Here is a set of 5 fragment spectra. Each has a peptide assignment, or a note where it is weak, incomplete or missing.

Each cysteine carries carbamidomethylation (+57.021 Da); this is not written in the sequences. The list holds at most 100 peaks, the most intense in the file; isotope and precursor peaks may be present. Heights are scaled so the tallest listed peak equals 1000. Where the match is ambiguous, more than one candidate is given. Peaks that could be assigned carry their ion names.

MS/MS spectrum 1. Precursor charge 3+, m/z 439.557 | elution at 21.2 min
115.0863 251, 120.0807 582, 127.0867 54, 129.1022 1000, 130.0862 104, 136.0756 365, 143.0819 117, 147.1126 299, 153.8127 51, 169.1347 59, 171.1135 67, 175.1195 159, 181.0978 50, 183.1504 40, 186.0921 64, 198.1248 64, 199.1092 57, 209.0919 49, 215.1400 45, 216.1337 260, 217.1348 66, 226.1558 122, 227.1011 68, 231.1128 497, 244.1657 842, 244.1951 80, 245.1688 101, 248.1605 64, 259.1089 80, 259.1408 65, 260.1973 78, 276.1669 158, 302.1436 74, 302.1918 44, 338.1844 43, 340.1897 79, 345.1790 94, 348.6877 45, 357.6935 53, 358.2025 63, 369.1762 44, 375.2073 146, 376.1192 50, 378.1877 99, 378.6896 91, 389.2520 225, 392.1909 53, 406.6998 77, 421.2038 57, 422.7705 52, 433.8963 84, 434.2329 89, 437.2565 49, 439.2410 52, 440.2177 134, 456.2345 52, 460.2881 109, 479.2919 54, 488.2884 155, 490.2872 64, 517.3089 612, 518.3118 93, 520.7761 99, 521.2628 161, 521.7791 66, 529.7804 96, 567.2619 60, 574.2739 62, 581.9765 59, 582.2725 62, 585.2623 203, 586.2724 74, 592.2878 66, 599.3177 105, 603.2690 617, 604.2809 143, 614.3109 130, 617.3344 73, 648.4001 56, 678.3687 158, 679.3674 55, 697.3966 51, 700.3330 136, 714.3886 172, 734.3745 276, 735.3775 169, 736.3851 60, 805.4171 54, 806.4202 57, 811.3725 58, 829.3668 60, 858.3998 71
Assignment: unidentified

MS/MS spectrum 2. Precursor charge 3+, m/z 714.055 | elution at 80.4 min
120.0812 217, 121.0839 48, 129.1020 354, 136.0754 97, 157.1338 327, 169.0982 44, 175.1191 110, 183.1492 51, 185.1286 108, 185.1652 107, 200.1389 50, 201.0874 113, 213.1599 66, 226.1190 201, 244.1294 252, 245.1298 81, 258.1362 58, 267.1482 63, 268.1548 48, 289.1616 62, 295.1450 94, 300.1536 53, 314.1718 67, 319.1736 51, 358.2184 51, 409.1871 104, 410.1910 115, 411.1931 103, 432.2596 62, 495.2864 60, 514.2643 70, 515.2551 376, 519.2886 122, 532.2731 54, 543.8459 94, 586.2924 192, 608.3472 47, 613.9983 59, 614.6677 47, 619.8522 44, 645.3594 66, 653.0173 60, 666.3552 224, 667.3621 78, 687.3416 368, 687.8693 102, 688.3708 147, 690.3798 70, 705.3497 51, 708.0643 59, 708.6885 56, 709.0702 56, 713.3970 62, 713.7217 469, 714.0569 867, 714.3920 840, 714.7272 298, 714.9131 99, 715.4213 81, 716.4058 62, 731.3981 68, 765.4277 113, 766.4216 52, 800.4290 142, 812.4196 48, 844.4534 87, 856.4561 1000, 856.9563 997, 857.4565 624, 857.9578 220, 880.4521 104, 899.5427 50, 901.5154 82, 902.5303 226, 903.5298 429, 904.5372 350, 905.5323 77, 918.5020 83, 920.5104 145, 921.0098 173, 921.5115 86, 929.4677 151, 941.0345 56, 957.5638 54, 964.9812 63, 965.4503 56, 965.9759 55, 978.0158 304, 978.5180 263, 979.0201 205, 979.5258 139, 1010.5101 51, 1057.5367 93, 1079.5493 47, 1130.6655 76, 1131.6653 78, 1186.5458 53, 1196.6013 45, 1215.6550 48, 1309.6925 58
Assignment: no peptide assigned

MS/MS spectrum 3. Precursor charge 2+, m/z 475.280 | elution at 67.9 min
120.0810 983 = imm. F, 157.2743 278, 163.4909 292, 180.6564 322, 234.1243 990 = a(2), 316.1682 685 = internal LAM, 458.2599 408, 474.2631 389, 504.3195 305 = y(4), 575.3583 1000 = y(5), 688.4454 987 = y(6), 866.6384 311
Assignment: NFLAMLIK [very likely, 85%]
Formula: C45H76N10O10S
Calculated mass: 948.5467 Da
Intensity explained: 71%
Organism: Homo sapiens
Residues whose order the peaks leave open: N1-F2, M5-K8

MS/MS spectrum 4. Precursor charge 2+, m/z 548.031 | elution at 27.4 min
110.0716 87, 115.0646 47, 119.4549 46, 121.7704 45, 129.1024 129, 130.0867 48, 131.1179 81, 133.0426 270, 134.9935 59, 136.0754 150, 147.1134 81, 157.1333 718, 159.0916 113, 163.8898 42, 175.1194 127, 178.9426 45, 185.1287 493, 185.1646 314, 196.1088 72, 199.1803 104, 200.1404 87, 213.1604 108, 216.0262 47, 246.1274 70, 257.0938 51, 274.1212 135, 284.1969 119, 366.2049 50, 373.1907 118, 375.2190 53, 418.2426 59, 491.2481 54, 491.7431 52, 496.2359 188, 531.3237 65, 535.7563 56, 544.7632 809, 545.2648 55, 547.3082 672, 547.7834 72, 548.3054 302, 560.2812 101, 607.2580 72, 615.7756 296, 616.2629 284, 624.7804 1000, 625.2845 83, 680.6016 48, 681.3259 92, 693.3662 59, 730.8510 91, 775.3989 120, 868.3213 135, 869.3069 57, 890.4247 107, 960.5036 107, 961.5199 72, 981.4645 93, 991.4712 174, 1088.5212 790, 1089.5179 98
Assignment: unknown

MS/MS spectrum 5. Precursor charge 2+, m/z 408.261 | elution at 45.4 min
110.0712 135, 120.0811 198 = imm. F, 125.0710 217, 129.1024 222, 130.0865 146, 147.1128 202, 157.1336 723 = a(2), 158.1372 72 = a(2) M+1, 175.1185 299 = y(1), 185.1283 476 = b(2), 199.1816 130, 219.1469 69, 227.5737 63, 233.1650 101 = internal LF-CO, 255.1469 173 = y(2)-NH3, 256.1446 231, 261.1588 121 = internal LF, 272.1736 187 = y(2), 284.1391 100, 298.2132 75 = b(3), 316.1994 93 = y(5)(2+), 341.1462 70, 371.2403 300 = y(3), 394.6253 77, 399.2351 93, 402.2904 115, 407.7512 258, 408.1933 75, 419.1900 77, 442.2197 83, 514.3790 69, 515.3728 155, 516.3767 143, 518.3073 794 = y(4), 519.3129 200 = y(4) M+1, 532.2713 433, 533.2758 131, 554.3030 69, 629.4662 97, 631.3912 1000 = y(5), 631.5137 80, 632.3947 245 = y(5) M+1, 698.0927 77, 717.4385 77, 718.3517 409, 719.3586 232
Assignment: ALLFVPR [likely, 75%]

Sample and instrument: The material is from Homo sapiens. Sample details: material: cell lysate affinity pull-down. Enzyme used for proteolysis: trypsin. Spectra were recorded on Q Exactive Plus using HCD fragmentation.